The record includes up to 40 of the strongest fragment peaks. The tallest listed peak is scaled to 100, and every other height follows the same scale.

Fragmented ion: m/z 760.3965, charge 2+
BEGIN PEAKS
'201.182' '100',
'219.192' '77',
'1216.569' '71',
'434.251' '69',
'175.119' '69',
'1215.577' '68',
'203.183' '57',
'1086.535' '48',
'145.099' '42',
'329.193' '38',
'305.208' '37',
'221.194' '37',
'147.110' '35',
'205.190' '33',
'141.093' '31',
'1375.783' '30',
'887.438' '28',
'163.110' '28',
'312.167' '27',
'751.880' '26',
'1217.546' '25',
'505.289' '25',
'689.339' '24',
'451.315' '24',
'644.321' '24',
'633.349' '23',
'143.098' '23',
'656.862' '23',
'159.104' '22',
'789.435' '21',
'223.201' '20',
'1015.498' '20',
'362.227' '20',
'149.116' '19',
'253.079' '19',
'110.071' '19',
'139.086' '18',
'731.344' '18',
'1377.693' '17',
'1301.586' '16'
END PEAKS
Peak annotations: 175.119 [y(1) +R]; 329.193 [y(3) +PG]; 644.321 [y(6) +PSM]; 731.344 [y(7) +S]; 887.438 [y(9) +GV]; 1015.498 [y(10) +Q]; 1086.535 [y(11) +A]; 434.251 [b(1) +(itraq8)-E]; 505.289 [b(2) +A]; 633.349 [b(3) +Q]; 789.435 [b(5) +GV]; 312.167 [y(3)-NH3]; 751.880 [p-NH3^2+]
Best candidate: (itraq8)-EAQGVSPSMPGR (confident, 99%)
PTMs: an iTRAQ 8-plex tag on the N-terminus | Elemental formula: C56[13C]7H106N19[15N]O21S | Bonds covered: 7 of 11 | Protein match: Basement membrane-specific heparan sulfate proteoglycan core protein (C7M84_024880, A0A3R7MHL2) | Neutral mass: 1518.778 Da | Termini: one end was not made by the enzyme | Stretches of unproven order: G4-V5, P7-M9, P10-G11

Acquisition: The biological material was derived from Penaeus vannamei. Sample conditions: material: hepatopancreas; treatment: white spot syndrome virus infection; time: 12 h post infection. Protein digestion was performed with trypsin. The spectra were recorded on Q Exactive HF.